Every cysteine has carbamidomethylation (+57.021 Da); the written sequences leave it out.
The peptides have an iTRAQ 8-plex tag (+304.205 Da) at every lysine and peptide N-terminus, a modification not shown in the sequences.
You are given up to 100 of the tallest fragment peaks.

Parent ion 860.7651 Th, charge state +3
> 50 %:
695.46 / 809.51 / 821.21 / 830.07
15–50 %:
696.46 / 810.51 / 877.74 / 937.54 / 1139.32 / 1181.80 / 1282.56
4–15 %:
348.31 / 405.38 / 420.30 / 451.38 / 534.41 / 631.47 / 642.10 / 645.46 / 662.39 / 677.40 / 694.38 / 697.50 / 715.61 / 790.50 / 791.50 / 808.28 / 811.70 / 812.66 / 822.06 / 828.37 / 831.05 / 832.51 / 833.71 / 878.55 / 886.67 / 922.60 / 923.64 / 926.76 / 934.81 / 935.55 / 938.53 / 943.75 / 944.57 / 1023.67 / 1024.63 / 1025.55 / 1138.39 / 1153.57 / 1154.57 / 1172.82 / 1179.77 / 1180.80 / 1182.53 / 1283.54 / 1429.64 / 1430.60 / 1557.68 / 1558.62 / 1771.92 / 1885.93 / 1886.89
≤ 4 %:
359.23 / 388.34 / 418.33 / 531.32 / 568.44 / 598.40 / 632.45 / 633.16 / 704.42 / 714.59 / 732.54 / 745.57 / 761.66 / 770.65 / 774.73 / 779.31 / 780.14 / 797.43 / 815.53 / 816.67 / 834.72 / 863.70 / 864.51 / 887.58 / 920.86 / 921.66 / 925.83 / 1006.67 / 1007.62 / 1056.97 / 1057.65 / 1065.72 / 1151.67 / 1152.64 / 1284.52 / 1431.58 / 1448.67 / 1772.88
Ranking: {"DGGQQFSEEFQTLNPM[Oxidation]K": 0.99}
Modifications: oxidation on M16
Calculated mass: 2579.2787 Da
Share of listed intensity explained: 68%
Bonds covered: 15 of 16
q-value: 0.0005
Protein match: Maleylacetoacetate isomerase (Gstz1, P57113)
Location: 41-57
Labelled peaks: 348.31 is y3^2+; 405.38 is y4^2+; 420.30 is b1; 451.38 is y1; 534.41 is b3; 598.40 is y2; 642.10 is b9^2+; 645.46 is b4-17; 662.39 is b4; 695.46 is y3; 696.46 is y3 isotope; 714.59 is y9^2+; 790.50 is b5; 809.51 is y4; 810.51 is y4 isotope; 821.21 is b12-18^2+; 830.07 is b12^2+; 877.74 is b13-18^2+; 886.67 is b13^2+; 922.60 is y5; 923.64 is y5 isotope; 937.54 is b6; 938.53 is b6 isotope; 943.75 is b14^2+; 1007.62 is b7-17; 1023.67 is y6; 1024.63 is b7; 1025.55 is b7 isotope; 1065.72 is b16^2+; 1151.67 is y7; 1152.64 is y7 isotope; 1153.57 is b8; 1154.57 is b8 isotope; 1282.56 is b9; 1283.54 is b9 isotope; 1429.64 is b10; 1430.60 is b10 isotope; 1557.68 is b11; 1558.62 is b11 isotope; 1771.92 is b13; 1772.88 is b13 isotope; 1885.93 is b14; 1886.89 is b14 isotope

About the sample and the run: Source species: Rattus rattus. The sample: material: INS-1E insulinoma cells; strain: INS-1E. The protein sample was treated with trypsin for digestion. MS2 spectra: CID, acquired on LTQ Orbitrap Velos. Fragment tolerance: 0.5 m/z.